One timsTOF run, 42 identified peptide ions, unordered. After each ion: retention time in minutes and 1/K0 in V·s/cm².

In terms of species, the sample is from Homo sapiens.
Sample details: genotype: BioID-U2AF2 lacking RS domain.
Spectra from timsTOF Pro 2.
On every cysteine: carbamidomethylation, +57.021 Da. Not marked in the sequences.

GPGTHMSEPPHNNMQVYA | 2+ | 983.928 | 45.9 min | 1.149
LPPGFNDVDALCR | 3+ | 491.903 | 70.3 min | 0.791
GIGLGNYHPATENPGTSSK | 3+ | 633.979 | 47.4 min | 0.875
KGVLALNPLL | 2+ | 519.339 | 81.1 min | 0.867
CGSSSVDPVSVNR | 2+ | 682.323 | 39.3 min | 0.988
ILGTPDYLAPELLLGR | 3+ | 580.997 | 98.0 min | 0.896
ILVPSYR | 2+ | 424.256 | 61.0 min | 0.827
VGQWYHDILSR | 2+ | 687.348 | 61.9 min | 1.010
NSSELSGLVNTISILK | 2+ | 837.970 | 92.2 min | 1.100
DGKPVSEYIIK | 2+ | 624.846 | 50.0 min | 0.978
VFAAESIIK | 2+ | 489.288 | 60.5 min | 0.858
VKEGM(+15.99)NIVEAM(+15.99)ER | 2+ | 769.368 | 32.2 min | 1.036
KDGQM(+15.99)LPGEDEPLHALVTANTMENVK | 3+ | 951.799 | 70.8 min | 1.068
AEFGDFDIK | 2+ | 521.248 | 65.2 min | 0.863
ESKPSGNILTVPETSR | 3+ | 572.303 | 50.7 min | 0.854
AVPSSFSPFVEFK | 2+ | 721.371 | 81.9 min | 1.023
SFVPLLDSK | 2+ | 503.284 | 70.4 min | 0.876
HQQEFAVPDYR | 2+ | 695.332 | 48.8 min | 0.992
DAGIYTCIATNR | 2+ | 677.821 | 56.8 min | 0.990
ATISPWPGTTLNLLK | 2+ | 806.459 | 88.8 min | 1.079
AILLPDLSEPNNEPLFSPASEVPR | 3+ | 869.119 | 96.3 min | 0.972
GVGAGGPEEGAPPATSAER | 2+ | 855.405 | 38.3 min | 1.065
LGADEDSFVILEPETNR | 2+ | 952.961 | 78.9 min | 1.155
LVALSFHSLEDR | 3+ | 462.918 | 65.7 min | 0.786
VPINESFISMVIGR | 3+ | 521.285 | 94.3 min | 0.845
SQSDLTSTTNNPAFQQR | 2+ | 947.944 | 49.4 min | 1.124
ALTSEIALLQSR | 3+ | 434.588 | 71.8 min | 0.794
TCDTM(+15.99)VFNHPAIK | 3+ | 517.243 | 44.8 min | 0.837
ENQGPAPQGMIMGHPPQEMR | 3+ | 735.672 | 56.4 min | 1.001
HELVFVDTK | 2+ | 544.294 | 47.9 min | 0.923
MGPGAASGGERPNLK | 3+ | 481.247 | 32.5 min | 0.851
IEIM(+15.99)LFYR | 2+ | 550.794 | 59.9 min | 0.901
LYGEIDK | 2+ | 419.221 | 60.0 min | 0.803
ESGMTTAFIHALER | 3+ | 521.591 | 71.8 min | 0.845
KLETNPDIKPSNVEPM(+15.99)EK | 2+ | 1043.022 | 41.4 min | 1.229
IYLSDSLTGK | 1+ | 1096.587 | 54.3 min | 1.416
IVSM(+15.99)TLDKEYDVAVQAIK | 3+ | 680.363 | 71.5 min | 0.969
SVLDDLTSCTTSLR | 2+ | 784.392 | 76.1 min | 1.052
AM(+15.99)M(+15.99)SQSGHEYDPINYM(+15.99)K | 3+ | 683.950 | 41.3 min | 0.875
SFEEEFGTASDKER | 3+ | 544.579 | 46.0 min | 0.831
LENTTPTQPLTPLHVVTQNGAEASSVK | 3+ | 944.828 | 66.5 min | 1.056
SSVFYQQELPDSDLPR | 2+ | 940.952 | 71.8 min | 1.139